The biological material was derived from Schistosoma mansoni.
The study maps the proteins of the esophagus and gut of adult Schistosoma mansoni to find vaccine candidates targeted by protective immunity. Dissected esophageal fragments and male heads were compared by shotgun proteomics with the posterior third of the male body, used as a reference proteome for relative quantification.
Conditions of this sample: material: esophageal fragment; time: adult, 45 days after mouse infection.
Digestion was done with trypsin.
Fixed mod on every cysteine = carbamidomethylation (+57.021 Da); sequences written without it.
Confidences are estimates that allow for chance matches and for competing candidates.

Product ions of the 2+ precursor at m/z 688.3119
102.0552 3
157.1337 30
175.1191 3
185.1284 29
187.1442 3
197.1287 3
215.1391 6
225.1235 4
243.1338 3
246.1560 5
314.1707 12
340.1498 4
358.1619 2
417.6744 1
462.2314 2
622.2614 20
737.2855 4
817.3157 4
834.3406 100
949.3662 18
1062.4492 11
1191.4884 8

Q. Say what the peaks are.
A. 175.12 [y1 +R] | 246.16 [y2 +A] | 462.23 [y4 +SE] | 622.26 [y5 +C] | 737.29 [y6 +D] | 834.34 [y7 +P] | 417.67 [y7++] | 949.37 [y8 +D] | 1062.45 [y9 +L] | 1191.49 [y10 +E] | 185.13 [b2 +AL] | 314.17 [b3 +E] | 817.32 [y7-NH3] | 157.13 [a2] | 215.14 [int(LE-CO)] | 225.12 [int(LE-H2O)] | 243.13 [int(LE)] | 340.15 [int(ELD-H2O)] | 358.16 [int(ELD)] | 102.06 [imm(E)]

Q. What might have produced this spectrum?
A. ALELDPDCSEAR, firm